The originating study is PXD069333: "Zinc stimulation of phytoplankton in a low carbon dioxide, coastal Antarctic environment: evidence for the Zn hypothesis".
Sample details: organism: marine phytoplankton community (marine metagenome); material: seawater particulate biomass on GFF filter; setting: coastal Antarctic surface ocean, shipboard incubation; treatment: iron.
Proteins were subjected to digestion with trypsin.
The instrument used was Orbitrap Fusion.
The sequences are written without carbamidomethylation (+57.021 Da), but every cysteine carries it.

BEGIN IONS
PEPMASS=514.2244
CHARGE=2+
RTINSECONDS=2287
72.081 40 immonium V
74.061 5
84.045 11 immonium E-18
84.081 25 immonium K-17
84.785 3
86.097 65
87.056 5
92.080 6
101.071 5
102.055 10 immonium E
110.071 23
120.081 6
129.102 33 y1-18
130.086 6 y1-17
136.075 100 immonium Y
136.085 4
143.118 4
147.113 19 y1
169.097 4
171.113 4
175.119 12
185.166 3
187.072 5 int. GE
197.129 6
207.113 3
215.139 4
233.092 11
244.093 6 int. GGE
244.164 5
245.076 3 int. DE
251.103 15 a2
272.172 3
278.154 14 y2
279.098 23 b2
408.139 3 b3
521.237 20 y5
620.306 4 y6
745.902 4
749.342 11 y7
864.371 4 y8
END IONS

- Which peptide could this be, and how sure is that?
  YDEVGGEMK
How sure: secure, 99%

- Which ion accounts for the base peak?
  m/z 136.075 is labelled immonium Y, which refers to the immonium ion of tyrosine.

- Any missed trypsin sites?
  Missed sites: 0.

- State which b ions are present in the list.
  b2 and b3.

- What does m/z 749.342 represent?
  That peak, m/z 749.342, is y7: the last 7 residues (EVGGEMK), charge 1+.